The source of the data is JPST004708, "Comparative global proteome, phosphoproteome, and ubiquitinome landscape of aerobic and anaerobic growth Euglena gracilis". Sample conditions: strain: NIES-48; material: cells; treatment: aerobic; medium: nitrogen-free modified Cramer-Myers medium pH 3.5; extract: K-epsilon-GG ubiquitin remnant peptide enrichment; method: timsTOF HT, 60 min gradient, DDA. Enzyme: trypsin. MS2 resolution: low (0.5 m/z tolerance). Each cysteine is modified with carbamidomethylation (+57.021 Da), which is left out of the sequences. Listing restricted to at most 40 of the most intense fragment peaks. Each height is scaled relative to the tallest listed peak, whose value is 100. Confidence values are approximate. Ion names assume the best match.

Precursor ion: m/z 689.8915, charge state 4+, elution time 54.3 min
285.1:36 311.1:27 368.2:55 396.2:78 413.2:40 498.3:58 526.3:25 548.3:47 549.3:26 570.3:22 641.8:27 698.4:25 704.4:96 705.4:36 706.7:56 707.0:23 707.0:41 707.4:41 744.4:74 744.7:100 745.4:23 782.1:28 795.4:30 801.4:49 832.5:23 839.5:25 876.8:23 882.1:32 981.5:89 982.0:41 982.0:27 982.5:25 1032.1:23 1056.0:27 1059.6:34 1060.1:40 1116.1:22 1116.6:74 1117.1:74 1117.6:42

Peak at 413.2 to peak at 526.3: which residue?
The match is leucine or isoleucine (L/I): gap 113.1, residue mass 113.1.

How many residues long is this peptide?
27 residues in total.

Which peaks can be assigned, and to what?
mz,ion
548.3,y4
704.4,y6
832.5,y7
707.4,y13++
981.5,y18++
1060.1,y20++
707.0,y20+++
1116.6,y21++
744.7,y21+++
782.1,y22+++
801.4,y23+++
839.5,y24+++
882.1,y26+++
413.2,b5
526.3,b6
795.4,b9
1056.0,b22++
396.2,b5-NH3
705.4,y6 iso1

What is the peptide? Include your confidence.
IGANGILGVSMAVCRAAALVKGVPLYR
Confidence in the match: near certain

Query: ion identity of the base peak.
m/z: 744.7 | Ion: y21+++ | Description: the last 21 residues (LGVSMAVCRAAALVKGVPLYR), charge 3+